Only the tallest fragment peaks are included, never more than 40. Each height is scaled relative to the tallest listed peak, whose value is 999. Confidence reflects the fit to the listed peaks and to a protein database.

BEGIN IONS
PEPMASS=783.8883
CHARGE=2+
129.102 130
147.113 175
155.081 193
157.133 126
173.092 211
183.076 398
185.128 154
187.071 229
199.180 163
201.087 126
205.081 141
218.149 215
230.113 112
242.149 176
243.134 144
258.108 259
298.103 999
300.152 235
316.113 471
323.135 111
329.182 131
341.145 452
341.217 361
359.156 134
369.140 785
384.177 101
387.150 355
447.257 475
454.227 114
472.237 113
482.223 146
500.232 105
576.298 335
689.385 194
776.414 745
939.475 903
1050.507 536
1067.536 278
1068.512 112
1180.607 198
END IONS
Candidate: EADALQYSIETQAK [99%]
Modifications: none
Elemental formula: C67H107N17O26
Error: +3.0 ppm
Explained intensity: 83%
Bond coverage: 11 of 13
Measured neutral mass: 1565.762 Da
Stretches of unproven order: E1-A2, T11-Q12
Identified fragments: 129.10 is y1-H2O; 147.11 is y1; 157.13 is AL-CO internal; 173.09 is a2; 183.08 is b2-H2O; 185.13 is AL internal; 187.07 is AD internal; 201.09 is b2; 218.15 is y2; 230.11 is TQ internal; 242.15 is LQ internal; 243.13 is IE internal; 258.11 is ADA internal; 298.10 is b3-H2O; 300.15 is DAL internal; 316.11 is b3; 329.18 is y3-NH3; 359.16 is a4; 369.14 is b4-H2O; 387.15 is b4; 447.26 is y4; 472.24 is a5; 482.22 is b5-H2O; 500.23 is b5; 576.30 is y5; 689.39 is y6; 776.41 is y7; 939.48 is y8; 1050.51 is y9-NH3; 1067.54 is y9

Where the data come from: Digestion enzyme: trypsin. Analysis was carried out on Q Exactive. Charge deconvolution was applied to those fragments whose charge was readable.